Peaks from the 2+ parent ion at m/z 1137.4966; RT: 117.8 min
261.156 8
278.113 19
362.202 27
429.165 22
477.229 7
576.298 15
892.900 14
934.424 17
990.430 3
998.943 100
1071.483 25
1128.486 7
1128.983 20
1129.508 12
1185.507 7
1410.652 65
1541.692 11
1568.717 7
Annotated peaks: 261.156 [y3 +GGK]; 362.202 [y4 +T]; 477.229 [y5 +D]; 576.298 [y6 +V]; 1185.507 [y11]; 1410.652 [y13 +PK]; 1568.717 [y15 +SA]; 892.900 [y17(2+) +TD]; 998.943 [y19(2+) +PD]; 278.113 [b2 +YN]; 990.430 [y19-NH3(2+)]; 1071.483 [b10-H2O]; 1128.486 [p-H2O(2+)]; 1128.983 [p-NH3(2+)]
Peptide candidates:
1. YNPDTDSAPKMESFDVDTGGK, probability 0.90
Mods: none; Formula: C96H144N24O38S; Intensity explained: 84%; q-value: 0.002; Order not shown by the fragments: Y1-N2, P3-D4, T5-D6, S7-A8, P9-K10, M11-D15, G19-K21

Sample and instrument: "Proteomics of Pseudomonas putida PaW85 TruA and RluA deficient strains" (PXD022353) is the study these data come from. The biological material was derived from Pseudomonas putida KT2440. Experimental condition: strain: PaW85 (KT2440 isogenic); material: whole cells; genotype: truA deletion; medium: M9 glucose + casamino acids; time: mid-log phase. Peptides were produced with trypsin as the protease. The instrument used was LTQ Orbitrap XL.